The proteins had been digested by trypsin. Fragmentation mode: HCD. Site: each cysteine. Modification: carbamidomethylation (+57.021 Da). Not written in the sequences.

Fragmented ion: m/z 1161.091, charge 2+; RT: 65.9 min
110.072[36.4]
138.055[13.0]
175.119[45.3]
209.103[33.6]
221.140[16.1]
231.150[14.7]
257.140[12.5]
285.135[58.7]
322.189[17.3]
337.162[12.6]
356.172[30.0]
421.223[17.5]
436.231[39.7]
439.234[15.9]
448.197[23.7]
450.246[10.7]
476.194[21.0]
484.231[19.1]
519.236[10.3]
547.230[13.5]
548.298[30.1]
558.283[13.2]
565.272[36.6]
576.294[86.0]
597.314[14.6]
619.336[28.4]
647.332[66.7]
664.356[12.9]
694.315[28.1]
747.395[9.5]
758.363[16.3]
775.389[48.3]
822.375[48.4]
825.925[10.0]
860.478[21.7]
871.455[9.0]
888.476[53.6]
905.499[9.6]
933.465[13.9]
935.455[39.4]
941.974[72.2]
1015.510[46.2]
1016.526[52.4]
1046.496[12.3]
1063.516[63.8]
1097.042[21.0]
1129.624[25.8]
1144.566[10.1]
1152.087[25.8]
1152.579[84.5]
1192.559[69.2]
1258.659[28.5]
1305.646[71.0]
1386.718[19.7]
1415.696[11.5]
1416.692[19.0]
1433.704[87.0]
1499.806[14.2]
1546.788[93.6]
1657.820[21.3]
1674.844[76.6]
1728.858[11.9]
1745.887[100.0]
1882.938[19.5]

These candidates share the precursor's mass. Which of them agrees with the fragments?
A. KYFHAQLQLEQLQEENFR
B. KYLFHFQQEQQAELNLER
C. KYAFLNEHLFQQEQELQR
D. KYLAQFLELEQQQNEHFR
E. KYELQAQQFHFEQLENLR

A.

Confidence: 0.99
Fragment assignments:
y14: 1745.887
y12: 1546.788
y11: 1433.704
b4: 576.294
p-NH3++: 1152.579
y13: 1674.844
y15++: 941.974
y10: 1305.646
y9: 1192.559
b5: 647.332
y8: 1063.516
internal FH: 285.135
b7: 888.476
b8: 1016.526
y6: 822.375
b6: 775.389
y16++: 1015.510
y1: 175.119
y3: 436.231
y7: 935.455
y4: 565.272
imm. H: 110.072
internal HA: 209.103
a4: 548.298
internal FHA: 356.172
b10: 1258.659
a5: 619.336
y5: 694.315
b9: 1129.624
p-H2O++: 1152.087
internal YFH: 448.197
a7: 860.478
y13-NH3: 1657.820
y17++: 1097.042
b11: 1386.718
y15: 1882.938
internal FHAQ: 484.231
y11-H2O M+1: 1416.692
b3-H2O: 421.223
y2: 322.189
b6-NH3: 758.363
b3: 439.234
b12: 1499.806
y15-NH3++: 933.465
b4-H2O: 558.283
internal HAQ: 337.162
internal FH-CO: 257.140
y8-NH3: 1046.496
y14-NH3: 1728.858
y11-H2O: 1415.696
internal HAQL: 450.246
internal YFHA: 519.236
a6: 747.395
b7-NH3: 871.455